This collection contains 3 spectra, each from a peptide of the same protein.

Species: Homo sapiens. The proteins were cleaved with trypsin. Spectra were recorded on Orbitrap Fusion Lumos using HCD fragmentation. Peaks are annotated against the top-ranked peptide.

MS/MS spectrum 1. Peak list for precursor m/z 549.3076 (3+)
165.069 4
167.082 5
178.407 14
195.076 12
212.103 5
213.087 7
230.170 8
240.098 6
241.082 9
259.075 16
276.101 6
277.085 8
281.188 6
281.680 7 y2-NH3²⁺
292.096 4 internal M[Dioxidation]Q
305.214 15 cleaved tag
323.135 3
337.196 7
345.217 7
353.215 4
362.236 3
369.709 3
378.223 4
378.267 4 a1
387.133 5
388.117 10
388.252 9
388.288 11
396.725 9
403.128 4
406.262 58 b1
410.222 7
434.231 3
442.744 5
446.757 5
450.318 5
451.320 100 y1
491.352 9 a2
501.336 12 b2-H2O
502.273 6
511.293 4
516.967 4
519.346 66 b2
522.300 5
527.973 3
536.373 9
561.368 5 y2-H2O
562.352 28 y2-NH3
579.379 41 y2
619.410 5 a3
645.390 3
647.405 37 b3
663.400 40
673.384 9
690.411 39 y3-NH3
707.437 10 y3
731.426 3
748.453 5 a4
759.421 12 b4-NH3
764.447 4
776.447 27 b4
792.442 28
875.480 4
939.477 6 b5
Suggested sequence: [TMTpro]-TIQEM[Dioxidation]QQK[TMTpro]
Confidence: 90%
Competing matches: nothing close

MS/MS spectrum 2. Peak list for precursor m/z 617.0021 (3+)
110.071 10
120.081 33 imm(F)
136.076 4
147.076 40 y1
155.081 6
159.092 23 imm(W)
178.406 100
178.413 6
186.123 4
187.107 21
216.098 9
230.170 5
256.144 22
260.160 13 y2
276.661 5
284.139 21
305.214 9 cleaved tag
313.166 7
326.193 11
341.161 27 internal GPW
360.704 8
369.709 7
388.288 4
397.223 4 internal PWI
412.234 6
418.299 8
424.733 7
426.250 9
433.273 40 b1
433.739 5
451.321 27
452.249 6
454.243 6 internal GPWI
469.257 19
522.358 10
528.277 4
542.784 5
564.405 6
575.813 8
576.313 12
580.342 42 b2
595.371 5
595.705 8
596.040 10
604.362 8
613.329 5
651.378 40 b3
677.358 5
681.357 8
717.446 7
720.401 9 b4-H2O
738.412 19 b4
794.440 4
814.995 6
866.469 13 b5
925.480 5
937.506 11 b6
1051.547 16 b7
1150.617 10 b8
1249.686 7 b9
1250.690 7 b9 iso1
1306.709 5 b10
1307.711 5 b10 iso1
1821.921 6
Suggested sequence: [TMTpro]-QFASQANVVGPWIQ
Confidence: 99%
Competing matches: nothing close

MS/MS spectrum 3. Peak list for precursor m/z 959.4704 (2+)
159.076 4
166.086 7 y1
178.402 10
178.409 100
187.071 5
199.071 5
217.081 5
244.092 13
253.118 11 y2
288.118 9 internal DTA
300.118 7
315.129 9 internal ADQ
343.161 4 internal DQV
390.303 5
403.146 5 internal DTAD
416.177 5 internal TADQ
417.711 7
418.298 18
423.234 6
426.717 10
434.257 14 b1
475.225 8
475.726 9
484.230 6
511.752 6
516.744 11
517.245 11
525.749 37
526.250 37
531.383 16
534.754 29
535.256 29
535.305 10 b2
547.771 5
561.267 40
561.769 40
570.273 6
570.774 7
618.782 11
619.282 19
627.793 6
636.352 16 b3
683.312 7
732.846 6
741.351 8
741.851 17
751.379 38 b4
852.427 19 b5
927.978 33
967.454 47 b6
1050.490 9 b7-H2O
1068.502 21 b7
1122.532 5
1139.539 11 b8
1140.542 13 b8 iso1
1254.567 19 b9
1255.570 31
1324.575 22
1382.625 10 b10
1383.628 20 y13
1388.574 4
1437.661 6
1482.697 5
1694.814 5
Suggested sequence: [TMTpro]-ETTDTDTADQVIASF
Confidence: 99%
Competing matches: nothing close

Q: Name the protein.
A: Alpha-actinin-4 (ACTN4, O43707).

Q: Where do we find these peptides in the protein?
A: TIQEMQQK (324-331), QFASQANVVGPWIQ (653-666), ETTDTDTADQVIASF (838-852).

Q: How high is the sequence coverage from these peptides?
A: They account for 37 of the protein's 911 residues (4%).